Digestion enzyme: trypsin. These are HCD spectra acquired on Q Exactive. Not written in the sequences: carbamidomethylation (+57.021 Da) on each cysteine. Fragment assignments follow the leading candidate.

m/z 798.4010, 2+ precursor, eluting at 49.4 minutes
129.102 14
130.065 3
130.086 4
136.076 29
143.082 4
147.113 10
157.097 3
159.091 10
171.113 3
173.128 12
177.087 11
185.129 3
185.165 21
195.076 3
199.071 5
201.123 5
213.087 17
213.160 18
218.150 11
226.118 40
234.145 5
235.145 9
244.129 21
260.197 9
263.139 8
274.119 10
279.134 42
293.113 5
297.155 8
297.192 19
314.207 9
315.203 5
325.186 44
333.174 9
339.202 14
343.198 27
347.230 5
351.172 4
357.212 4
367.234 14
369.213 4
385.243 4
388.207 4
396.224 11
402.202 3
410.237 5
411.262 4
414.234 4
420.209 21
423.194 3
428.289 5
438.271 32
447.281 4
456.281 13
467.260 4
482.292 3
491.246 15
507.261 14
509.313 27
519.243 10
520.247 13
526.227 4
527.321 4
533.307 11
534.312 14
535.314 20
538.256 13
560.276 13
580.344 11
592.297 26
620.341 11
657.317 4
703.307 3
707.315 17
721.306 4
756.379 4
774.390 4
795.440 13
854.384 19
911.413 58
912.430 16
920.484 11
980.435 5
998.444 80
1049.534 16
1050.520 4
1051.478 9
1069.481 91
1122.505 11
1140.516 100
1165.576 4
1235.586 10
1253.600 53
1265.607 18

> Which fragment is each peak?
| m/z | ion |
|---|---|
| 147.113 | y1 +K |
| 218.150 | y2 +A |
| 333.174 | y3 +D |
| 420.209 | y4 +S |
| 491.246 | y5 +A |
| 592.297 | y6 +T |
| 707.315 | y7 +D |
| 854.384 | y8 +F |
| 911.413 | y9 +G |
| 998.444 | y10 +S |
| 1069.481 | y11 +A |
| 1140.516 | y12 +A |
| 1253.600 | y13 +L |
| 143.082 | b2 +AA |
| 244.129 | b3 +T |
| 343.198 | b4 +V |
| 456.281 | b5 +L |
| 527.321 | b6 +A |
| 129.102 | y1-H2O |
| 130.086 | y1-NH3 |
| 201.123 | y2-NH3 |
| 402.202 | y4-H2O |
| 980.435 | y10-H2O |
| 1051.478 | y11-H2O |
| 1122.505 | y12-H2O |
| 1235.586 | y13-H2O |
| 226.118 | b3-H2O |
| 325.186 | b4-H2O |
| 438.271 | b5-H2O |
| 509.313 | b6-H2O |
| 580.344 | b7-H2O |
| 315.203 | a4 |
| 428.289 | a5 |
| 185.129 | int LA |
| 185.165 | int VL-CO |
| 213.160 | int VL |
| 314.207 | int TVL |
| 385.243 | int ATVL |

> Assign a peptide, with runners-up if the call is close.
AATVLAASGFDTASDAK
Estimated probability: 99%
Competing matches: none

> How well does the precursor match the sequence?
Against the calculated m/z of 798.3992, the error is +2.2 ppm.

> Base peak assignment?
The peak at m/z 1140.516 belongs to y12, i.e. the last 12 residues (AASGFDTASDAK), charge 1+.

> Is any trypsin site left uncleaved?
None present.

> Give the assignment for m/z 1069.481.
The m/z 1069.481 peak is y11, meaning the last 11 residues (ASGFDTASDAK), charge 1+.